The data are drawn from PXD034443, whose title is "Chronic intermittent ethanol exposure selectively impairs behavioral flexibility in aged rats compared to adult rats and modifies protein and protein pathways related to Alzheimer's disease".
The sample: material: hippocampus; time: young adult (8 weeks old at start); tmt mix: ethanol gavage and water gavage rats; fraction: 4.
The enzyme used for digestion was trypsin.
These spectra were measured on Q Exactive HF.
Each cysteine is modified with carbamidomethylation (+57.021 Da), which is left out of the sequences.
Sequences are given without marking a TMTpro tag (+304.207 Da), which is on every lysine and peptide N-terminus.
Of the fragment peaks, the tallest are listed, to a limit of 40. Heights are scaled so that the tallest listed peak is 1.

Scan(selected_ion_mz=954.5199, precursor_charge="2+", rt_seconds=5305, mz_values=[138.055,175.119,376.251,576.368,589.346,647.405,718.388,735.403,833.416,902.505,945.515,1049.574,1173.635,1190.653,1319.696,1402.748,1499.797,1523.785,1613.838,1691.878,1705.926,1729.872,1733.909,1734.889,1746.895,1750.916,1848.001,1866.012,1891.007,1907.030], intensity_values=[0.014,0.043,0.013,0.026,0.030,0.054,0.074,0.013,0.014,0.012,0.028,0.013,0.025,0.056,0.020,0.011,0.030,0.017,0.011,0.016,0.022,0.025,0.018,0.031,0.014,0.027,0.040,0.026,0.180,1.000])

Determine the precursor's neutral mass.
Computed: 1907.025 Da. Method: (m/z − 1.00728) × 2.

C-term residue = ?
R = arginine.

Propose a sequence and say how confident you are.
AVMEALRDEGFPIR [secure]

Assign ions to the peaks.
175.119,y1
376.251,b1
589.346,y5
718.388,y6
735.403,b4
833.416,y7
945.515,precursor-H2O^2+
1173.635,y10
1190.653,b8
1319.696,b9
1523.785,b11
1705.926,a13
1733.909,b13

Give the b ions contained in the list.
b1, b4, b8, b9, b11 and b13.

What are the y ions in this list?
y1, y5, y6, y7 and y10.

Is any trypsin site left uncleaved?
1 found, after R7.